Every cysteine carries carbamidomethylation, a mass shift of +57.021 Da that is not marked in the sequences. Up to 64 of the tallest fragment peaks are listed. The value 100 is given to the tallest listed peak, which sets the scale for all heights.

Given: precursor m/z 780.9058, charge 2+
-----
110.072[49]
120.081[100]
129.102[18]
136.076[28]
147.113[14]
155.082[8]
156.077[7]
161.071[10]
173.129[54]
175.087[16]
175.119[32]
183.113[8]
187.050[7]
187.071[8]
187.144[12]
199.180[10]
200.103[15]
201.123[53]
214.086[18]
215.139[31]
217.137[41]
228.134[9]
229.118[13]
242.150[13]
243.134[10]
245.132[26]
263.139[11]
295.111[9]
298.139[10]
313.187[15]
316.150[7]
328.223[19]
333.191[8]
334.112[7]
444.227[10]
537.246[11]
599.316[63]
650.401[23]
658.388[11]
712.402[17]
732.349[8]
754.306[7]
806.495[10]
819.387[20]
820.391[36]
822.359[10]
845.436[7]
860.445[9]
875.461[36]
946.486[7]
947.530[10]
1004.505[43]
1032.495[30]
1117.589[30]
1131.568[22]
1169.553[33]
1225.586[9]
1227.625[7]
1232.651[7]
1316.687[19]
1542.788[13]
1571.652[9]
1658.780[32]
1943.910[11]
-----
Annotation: 136.076 [imm(Y)] | 175.119 [y1] | 217.137 [a2] | 245.132 [b2] | 313.187 [int(IAQ)] | 444.227 [b4] | 599.316 [y5] | 712.402 [y6] | 875.461 [y7] | 1004.505 [y8] | 1117.589 [y9] | 1316.687 [y11]
Suggested sequence: MIAQLEYIPTPER
How sure: confident, 99%
Mods: none
Chemical formula: C70H113N17O21S
Intensity explained: 29%
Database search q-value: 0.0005
Protein: SFRICE_002994 (SFRICE_002994, A0A2H1VNV3)
Location: 95-107
Taxon: Spodoptera frugiperda
Measured neutral mass: 1559.797 Da
Order not shown by the fragments: M1-I2, A3-Q4, P9-E12

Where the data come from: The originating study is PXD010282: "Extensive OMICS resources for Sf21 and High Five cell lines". Species listed for the study: Spodoptera frugiperda and Trichoplusia ni. Proteins were subjected to digestion with trypsin. Peaks come from MaxQuant's processed lists, in which most multiply charged fragments are given as 1+.